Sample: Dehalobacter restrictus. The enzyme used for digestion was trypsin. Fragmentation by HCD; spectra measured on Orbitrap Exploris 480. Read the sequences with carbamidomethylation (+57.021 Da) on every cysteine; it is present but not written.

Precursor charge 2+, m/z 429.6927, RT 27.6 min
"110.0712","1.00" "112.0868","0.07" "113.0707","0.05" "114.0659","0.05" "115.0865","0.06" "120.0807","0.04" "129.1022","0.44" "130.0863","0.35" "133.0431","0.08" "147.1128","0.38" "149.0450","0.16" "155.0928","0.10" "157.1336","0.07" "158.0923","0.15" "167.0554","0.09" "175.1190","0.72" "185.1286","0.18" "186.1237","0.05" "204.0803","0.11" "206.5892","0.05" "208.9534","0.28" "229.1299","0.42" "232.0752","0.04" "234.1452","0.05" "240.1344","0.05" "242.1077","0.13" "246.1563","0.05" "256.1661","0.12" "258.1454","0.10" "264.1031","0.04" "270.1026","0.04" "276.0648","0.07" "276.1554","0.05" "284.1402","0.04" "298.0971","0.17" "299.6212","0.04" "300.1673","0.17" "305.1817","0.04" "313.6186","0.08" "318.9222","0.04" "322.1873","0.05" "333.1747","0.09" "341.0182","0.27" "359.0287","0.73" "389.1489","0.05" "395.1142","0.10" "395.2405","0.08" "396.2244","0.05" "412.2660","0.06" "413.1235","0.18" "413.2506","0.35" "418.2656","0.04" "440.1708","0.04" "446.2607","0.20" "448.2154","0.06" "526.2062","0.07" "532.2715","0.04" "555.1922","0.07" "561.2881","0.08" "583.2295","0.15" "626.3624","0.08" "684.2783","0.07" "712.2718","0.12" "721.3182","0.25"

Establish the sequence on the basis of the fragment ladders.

A neutral mass of 857.371 Da follows from the precursor at m/z 429.6927 with charge 2+.

Take water plus a proton (19.018) as the start and read the y series from the C-terminus:
y1 147.1128: +128.0950 = K
y2 276.1554: +129.0426 = E
y3 333.1747: +57.0193 = G
y4 446.2607: +113.0860 = L/I
y5 561.2881: +115.0274 = D
y6 721.3182: +160.0301 = C(+57.02)
Last y ion to whole peptide (MH+): 137.06 = H

The b series goes from the N-terminus, and its starting value is a proton (1.007):
b2 298.0971: +297.0898 = a gap (could be C(+57.02) + H, in either order)
b3 413.1235: +115.0264 = D
b4 526.2062: +113.0827 = L/I
b5 583.2295: +57.0233 = G
b6 712.2718: +129.0423 = E
From the final b ion to the full peptide (MH+, water subtracted): 128.10 = K

The matched sequence, HCDLGEK, has a theoretical mass of 857.370 Da. These steps cannot tell L from I.

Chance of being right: 99%
Interpreted peaks: 147.1128 = y1 | 276.1554 = y2 | 333.1747 = y3 | 446.2607 = y4 | 561.2881 = y5 | 721.3182 = y6 | 298.0971 = b2 | 413.1235 = b3 | 526.2062 = b4 | 583.2295 = b5 | 712.2718 = b6 | 129.1022 = y1-H2O | 130.0863 = y1-NH3 | 258.1454 = y2-H2O | 395.1142 = b3-H2O | 270.1026 = a2 | 684.2783 = a6 | 389.1489 = internal-CDL | 110.0712 = imm(H) | 133.0431 = imm(C(cam))